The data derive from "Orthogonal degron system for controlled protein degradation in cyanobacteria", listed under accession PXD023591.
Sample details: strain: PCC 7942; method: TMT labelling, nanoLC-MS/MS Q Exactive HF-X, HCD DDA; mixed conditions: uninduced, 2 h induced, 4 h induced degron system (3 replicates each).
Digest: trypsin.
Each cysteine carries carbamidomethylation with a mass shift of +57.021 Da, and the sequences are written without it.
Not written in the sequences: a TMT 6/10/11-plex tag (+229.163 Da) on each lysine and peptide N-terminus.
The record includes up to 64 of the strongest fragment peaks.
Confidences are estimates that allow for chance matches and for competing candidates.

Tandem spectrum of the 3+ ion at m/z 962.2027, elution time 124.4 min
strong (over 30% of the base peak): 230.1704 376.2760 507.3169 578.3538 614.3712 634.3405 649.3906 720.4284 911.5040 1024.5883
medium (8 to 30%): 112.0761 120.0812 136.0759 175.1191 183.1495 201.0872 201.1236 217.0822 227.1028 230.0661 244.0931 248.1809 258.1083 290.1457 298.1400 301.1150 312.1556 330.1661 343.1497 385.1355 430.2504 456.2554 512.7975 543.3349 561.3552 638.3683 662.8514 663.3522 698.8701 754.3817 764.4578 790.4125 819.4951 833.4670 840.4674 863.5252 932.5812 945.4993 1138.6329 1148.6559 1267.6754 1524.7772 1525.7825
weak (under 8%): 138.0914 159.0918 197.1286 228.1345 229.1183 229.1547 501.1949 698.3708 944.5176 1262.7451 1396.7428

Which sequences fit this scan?
AEIAPEALNEGAEVLSELVAAAMK
Probability: 99%

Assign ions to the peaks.
201.0872 -> internal EA; 201.1236 -> internal LS; 217.0822 -> internal SE; 227.1028 -> internal PE; 228.1345 -> internal LN; 229.1183 -> internal EV; 230.1704 -> tag ion; 244.0931 -> internal NE; 258.1083 -> internal EGA; 298.1400 -> internal APE; 301.1150 -> internal NEG; 312.1556 -> internal LSE-H2O; 330.1661 -> internal LSE; 376.2760 -> y1; 430.2504 -> b2; 507.3169 -> y2; 543.3349 -> b3; 578.3538 -> y3; 614.3712 -> b4; 649.3906 -> y4; 720.4284 -> y5; 819.4951 -> y6; 840.4674 -> b6; 911.5040 -> b7; 932.5812 -> y7; 1024.5883 -> b8; 1138.6329 -> b9; 1148.6559 -> y9; 1267.6754 -> b10; 1524.7772 -> b13; 1525.7825 -> b13 isotope

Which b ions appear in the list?
b2, b3, b4, b6, b7, b8, b9, b10 and b13.

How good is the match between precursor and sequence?
+6.7 ppm, based on a calculated m/z of 962.1962.